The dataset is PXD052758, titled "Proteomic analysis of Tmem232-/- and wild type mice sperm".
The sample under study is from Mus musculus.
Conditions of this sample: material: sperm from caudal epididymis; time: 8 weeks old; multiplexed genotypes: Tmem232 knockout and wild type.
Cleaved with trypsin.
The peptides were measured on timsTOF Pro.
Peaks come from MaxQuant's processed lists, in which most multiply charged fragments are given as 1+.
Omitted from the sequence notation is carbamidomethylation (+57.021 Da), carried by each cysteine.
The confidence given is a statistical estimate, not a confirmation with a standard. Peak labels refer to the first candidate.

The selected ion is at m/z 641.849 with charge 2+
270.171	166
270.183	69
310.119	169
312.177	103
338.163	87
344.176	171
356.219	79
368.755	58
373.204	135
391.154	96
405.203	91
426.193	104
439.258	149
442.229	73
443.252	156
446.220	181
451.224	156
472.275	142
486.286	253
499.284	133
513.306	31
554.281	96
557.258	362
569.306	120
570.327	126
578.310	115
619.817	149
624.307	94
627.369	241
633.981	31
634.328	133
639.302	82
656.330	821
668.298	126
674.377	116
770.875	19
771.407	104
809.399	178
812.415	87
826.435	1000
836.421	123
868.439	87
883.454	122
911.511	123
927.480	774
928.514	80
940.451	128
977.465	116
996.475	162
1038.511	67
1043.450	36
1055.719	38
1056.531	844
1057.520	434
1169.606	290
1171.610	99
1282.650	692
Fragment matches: y2+ 312.18; y4+ 557.26; y5+ 656.33; y7+ 826.44; y8+ 927.48; y9+ 1056.53; y10+ 1169.61; b3+ 356.22; b6+ 627.37; y3-NH3+ 426.19; y5-NH3+ 639.30; y7-NH3+ 809.40; y7-NH3++ 405.20; y9-H2O+ 1038.51; b4-H2O+ 439.26; internal-GLV 270.18
Peptide: LLETGLVNMHR (0.99)
Mods: none; Calculated monoisotopic mass: 1281.6863 Da; Matched intensity: 49%; Backbone bonds with an ion: 7 of 10; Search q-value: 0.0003; Neutral mass: 1281.683 Da